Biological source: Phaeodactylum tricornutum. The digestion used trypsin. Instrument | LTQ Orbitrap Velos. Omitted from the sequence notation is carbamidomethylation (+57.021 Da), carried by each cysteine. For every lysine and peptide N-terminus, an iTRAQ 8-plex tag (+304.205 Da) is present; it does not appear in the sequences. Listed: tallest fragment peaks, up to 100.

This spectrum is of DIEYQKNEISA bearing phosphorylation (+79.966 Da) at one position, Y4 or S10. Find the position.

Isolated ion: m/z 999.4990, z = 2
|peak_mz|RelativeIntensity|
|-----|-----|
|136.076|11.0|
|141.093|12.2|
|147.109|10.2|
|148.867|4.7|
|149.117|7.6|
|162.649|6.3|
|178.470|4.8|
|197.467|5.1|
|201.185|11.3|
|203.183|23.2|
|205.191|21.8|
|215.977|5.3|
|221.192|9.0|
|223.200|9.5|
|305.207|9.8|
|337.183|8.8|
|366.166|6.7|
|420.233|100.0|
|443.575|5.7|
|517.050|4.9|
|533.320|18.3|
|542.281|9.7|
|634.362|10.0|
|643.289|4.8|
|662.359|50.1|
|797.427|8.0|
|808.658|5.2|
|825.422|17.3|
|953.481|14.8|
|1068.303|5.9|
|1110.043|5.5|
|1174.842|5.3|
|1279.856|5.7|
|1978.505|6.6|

The ions b4 at 825.422 and b5 at 953.481 fit S10 and not Y4. Site: S10. Peptide: DIEYQKNEIS[Phospho]A.

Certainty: very likely, 95%
Peaks accounted for:
b1 420.233
b2 533.320
b3 662.359
b4 825.422
b5 953.481
a3 634.362
a4 797.427
Imm-Y 136.076